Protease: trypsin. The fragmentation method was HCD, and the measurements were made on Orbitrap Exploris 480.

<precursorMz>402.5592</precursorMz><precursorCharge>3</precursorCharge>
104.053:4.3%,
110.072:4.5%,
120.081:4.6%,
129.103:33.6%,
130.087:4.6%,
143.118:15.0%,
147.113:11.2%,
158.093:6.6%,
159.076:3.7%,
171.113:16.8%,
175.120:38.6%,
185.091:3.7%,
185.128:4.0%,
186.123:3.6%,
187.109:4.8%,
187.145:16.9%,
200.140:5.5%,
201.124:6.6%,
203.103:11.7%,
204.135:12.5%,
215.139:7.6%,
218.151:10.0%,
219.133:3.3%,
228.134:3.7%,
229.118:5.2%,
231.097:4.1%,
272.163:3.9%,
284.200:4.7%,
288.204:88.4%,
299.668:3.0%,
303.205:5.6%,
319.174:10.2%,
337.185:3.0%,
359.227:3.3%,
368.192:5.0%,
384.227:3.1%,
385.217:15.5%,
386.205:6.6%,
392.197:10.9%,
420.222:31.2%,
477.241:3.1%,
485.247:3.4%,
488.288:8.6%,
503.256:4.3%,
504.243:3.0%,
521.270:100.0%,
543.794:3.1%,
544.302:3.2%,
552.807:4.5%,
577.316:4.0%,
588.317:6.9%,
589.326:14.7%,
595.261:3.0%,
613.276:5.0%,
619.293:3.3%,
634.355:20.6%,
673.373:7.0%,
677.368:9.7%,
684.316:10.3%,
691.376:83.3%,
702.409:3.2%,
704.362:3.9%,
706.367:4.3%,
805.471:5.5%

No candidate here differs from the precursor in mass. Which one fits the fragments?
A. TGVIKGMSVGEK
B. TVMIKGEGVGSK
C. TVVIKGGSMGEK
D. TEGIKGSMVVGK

D, sequence TEGIKGSMVVGK. Number of matched b and y ions: 3 for A, 3 for B, 3 for C and 9 for D.

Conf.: almost certain, 99%
Ions assigned: imm(M) at 104.053 | y1-H2O at 129.103 | y1-NH3 at 130.087 | y1 at 147.113 | y2-H2O at 186.123 | y2-NH3 at 187.109 | a2 at 203.103 | y2 at 204.135 | b2 at 231.097 | y3 at 303.205 | b7++ at 337.185 | y10++ at 488.288 | b11-H2O++ at 521.270 | y11-H2O++ at 543.794 | y11-NH3++ at 544.302 | y11++ at 552.807 | y7 at 677.368 | y8 at 805.471